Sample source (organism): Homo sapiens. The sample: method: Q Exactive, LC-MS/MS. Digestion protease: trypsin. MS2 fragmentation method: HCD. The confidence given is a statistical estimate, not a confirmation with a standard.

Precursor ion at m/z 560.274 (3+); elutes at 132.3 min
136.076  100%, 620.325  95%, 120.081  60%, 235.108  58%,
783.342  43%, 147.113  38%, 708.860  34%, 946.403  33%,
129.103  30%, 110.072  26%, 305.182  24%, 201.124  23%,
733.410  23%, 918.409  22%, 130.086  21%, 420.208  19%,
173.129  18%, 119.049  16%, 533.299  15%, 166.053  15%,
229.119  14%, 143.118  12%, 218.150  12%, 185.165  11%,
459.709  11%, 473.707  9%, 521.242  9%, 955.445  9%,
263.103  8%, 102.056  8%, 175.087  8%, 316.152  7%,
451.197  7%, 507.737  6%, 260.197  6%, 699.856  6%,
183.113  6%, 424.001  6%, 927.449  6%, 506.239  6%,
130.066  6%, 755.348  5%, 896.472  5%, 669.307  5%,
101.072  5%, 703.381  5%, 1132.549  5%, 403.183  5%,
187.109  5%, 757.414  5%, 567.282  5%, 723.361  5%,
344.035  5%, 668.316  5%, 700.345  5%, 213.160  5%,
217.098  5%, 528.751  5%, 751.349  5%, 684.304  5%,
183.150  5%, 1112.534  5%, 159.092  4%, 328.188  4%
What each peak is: {"y1 +K": 147.11, "y2 +A": 218.15, "y3 +S": 305.18, "y4 +D": 420.21, "y6 +SL": 620.33, "y7 +L": 733.41, "y8 +Y": 896.47, "y12++": 708.86, "b2 +DF": 263.10, "b4 +SR": 506.24, "b6 +YN": 783.34, "b7 +Y": 946.40, "b7++": 473.71, "y1-H2O": 129.10, "y1-NH3": 130.09, "y2-NH3": 201.12, "y4-NH3": 403.18, "y12-H2O++": 699.86, "y12-NH3++": 700.35, "b8-H2O++": 521.24, "a2": 235.11, "a6": 755.35, "a7": 918.41, "internal LD": 229.12, "internal SLD": 316.15, "immonium F": 120.08, "immonium Y": 136.08}
Candidates:
  DFSRYNYLSLDSAK (almost certain)
Protein match: Unconventional myosin-Ib (MYO1B, O43795)
Location: 228-241
Taxon: Homo sapiens